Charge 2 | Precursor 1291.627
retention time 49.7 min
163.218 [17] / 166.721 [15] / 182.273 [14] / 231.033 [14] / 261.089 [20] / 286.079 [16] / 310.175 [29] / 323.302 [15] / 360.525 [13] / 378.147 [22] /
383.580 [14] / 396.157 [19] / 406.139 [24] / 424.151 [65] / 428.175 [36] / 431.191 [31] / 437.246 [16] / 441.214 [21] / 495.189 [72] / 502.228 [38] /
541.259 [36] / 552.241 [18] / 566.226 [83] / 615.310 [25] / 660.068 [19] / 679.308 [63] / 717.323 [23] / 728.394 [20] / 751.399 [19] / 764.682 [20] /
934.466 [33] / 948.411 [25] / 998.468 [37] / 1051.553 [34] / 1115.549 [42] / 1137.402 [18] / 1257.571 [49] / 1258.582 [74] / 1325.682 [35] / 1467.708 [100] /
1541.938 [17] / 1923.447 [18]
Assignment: (+26)-M(ox)SYAALLSHVPIPSENIFEMYK
ID confidence: weak
Precursor neutral mass: 2581.239 Da
Assignments:
163.218 [17] <?> / 166.721 [15] <?> / 182.273 [14] <?> / 231.033 [14] <?> / 261.089 [20] <b2> / 286.079 [16] <?> / 310.175 [29] <y2> / 323.302 [15] <?> / 360.525 [13] <?> / 378.147 [22] <?> /
383.580 [14] <?> / 396.157 [19] <a3> / 406.139 [24] <b3-H2O> / 424.151 [65] <b3> / 428.175 [36] <PSEN internal> / 431.191 [31] <b4-CH4SO> / 437.246 [16] <LSHV internal> / 441.214 [21] <y3> / 495.189 [72] <b4> / 502.228 [38] <b5-CH4SO> /
541.259 [36] <PSENI internal> / 552.241 [18] <y4-H2O> / 566.226 [83] <b5> / 615.310 [25] <b6-CH4SO> / 660.068 [19] <?> / 679.308 [63] <b6> / 717.323 [23] <y5> / 728.394 [20] <b7-CH4SO> / 751.399 [19] <?> / 764.682 [20] <?> /
934.466 [33] <?> / 948.411 [25] <?> / 998.468 [37] <b9-H2O> / 1051.553 [34] <b10-CH4SO> / 1115.549 [42] <b10> / 1137.402 [18] <?> / 1257.571 [49] <y10> / 1258.582 [74] <y10 13C> / 1325.682 [35] <b12> / 1467.708 [100] <y12> /
1541.938 [17] <?> / 1923.447 [18] <?>

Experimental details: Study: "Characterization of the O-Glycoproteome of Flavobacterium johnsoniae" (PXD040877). Material from Flavobacterium johnsoniae UW101 was analysed. The protein sample was treated with trypsin for digestion. The mass spectrometer was Orbitrap Fusion Lumos.